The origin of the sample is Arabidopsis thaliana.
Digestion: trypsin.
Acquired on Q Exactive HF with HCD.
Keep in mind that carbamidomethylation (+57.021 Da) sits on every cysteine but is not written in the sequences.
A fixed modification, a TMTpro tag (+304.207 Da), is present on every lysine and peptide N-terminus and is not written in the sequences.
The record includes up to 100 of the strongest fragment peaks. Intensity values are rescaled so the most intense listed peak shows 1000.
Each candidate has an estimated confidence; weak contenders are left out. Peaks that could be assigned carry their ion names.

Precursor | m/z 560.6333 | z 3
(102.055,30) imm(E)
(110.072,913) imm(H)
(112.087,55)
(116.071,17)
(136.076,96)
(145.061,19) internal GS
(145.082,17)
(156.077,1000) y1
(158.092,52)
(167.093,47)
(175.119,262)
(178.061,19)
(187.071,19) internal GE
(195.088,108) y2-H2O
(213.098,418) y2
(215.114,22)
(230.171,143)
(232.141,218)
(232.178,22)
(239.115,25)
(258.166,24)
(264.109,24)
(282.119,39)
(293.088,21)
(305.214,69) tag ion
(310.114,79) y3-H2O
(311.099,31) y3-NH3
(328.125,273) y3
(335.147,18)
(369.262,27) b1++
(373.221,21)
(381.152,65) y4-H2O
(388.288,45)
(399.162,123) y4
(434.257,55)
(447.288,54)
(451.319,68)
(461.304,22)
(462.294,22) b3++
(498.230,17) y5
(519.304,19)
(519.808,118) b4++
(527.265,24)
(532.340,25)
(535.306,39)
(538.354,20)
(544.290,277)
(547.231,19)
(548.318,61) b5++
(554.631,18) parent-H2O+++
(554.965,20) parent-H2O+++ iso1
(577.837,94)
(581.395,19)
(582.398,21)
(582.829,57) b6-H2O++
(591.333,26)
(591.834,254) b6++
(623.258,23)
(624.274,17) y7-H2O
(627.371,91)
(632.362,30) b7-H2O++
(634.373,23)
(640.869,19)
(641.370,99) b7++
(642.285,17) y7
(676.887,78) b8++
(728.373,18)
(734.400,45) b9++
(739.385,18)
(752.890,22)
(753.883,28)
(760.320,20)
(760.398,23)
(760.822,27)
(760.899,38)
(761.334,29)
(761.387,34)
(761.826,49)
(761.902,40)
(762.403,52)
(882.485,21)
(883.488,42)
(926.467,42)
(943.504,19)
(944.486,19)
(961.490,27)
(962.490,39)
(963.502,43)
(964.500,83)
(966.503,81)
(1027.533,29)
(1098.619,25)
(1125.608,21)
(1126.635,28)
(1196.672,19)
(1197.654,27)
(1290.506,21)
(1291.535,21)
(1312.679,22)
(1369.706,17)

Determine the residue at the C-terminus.
H = histidine.

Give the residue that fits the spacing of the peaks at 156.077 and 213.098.
Here the gap is 57.021, a match for glycine (G) with its residue mass of 57.021.

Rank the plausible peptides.
KGEDGSVAN[Deamidated]GH
Conf.: 99%